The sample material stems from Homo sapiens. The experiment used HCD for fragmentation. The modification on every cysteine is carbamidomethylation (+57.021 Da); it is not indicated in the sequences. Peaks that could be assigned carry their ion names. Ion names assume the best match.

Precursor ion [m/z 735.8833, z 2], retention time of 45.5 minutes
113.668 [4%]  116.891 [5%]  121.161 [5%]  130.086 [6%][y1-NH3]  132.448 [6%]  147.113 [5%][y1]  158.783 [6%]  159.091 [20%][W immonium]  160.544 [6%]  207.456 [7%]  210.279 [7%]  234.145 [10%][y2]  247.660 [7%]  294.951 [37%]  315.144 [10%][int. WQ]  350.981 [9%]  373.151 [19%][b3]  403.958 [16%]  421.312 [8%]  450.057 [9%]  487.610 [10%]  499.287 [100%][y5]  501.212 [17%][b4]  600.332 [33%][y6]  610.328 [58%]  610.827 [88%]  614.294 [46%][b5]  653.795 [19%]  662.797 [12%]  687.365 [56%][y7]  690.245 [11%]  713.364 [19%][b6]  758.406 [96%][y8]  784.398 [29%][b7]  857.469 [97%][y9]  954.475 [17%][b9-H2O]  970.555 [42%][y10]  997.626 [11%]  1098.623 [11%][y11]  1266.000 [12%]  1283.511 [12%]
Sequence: N(deam)AWQLVASTPPASK
Match probability: 99%
Elemental formula: C66H103N17O21; Bond coverage: 9 of 13; Measured neutral mass: 1469.752 Da; Order not fixed by the main ion series: N1-W3, P10-A12